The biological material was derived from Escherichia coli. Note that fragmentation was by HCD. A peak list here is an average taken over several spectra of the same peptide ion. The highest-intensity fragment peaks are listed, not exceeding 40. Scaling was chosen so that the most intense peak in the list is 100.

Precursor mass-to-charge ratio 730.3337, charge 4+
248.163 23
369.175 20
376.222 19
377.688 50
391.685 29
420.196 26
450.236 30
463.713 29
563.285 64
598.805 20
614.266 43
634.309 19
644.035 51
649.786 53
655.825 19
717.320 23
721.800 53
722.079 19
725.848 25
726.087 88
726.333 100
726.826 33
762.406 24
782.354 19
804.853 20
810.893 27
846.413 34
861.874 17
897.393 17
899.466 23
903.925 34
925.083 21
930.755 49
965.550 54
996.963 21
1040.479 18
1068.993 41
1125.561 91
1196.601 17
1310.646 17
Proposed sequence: KGSGEWHGSWDAYFNAPEHKEEGATK
Reliability: 99%
Elemental formula: C130H180N36O42; Monoisotopic mass: 2917.3056 Da; Explained intensity: 73%; Residues the ladder does not order: G2-H7, Y13-F14, P17-E18, G23-A24, T25-K26
Peak annotations: 248.163 = y2; 376.222 = y4; 391.685 = b7^2+; 420.196 = b8^2+; 450.236 = y8^2+; 463.713 = b9^2+; 563.285 = y10^2+; 598.805 = y11^2+; 614.266 = b11^2+; 634.309 = y6; 649.786 = b12^2+; 655.825 = y12^2+; 726.087 = prec-NH3^4+; 726.333 = prec-NH3^4+ iso1; 762.406 = y7; 804.853 = b14^2+; 810.893 = y14^2+; 846.413 = y15^2+; 861.874 = b15^2+; 897.393 = b16^2+; 899.466 = y8; 903.925 = y16^2+; 930.755 = y25^3+; 996.963 = y17^2+; 1040.479 = y18^2+; 1068.993 = y19^2+; 1125.561 = y10; 1196.601 = y11; 1310.646 = y12